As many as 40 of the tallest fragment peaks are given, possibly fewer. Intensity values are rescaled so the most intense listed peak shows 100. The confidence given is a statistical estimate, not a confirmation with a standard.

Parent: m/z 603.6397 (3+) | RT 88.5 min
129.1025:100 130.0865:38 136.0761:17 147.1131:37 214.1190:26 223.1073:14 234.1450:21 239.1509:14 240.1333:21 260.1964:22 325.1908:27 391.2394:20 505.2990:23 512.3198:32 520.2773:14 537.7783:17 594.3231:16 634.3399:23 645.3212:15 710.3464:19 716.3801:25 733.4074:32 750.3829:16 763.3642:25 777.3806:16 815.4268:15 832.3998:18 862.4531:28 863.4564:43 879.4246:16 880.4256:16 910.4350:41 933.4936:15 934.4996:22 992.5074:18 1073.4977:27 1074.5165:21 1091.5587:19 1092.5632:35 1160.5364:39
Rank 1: KQIAAHSYFNEEMIK
ID confidence: confident, 99%
Mods: none
Chemical formula: C81H125N21O24S
Monoisotopic mass: 1807.8927 Da
Precursor error: +2.5 ppm
Cleavages seen: 9 of 14
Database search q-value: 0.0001
Species: Helicobacter pylori
Residues whose order the peaks leave open: K1-A5, N10-E11
Explained peaks:
* 147.11 = y1
* 260.20 = y2
* 391.24 = y3
* 520.28 = y4
* 763.36 = y6
* 910.44 = y7
* 1073.50 = y8
* 1160.54 = y9
* 512.32 = b5
* 325.19 = b6++
* 645.32 = b11++
* 129.10 = y1-H2O
* 130.09 = y1-NH3
* 832.40 = y14-NH3++
* 239.15 = b2-H2O
* 240.13 = b2-NH3
* 136.08 = Imm-Y
Probably mixed in: IGTAEVESAISK, 2+, precursor 602.82. Ions: y2 234.15, y5 505.30, y6 634.34, y7 733.41, y8 862.45, y9 933.49, y11 1091.56

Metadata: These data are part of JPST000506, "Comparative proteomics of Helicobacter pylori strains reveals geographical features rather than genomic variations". The study profiles the whole proteomes of 7 Helicobacter pylori strains by LC-MS/MS. It searches the data against a non-redundant tryptic peptide database built from 52 sequenced H. pylori genomes, so that strains without a sequenced genome can also be analysed. Strains are clustered by proteome profile and compared with genome-based clustering, and phosphorylation sites are identified. Sample details: organism: Helicobacter pylori. Digestion was done with trypsin.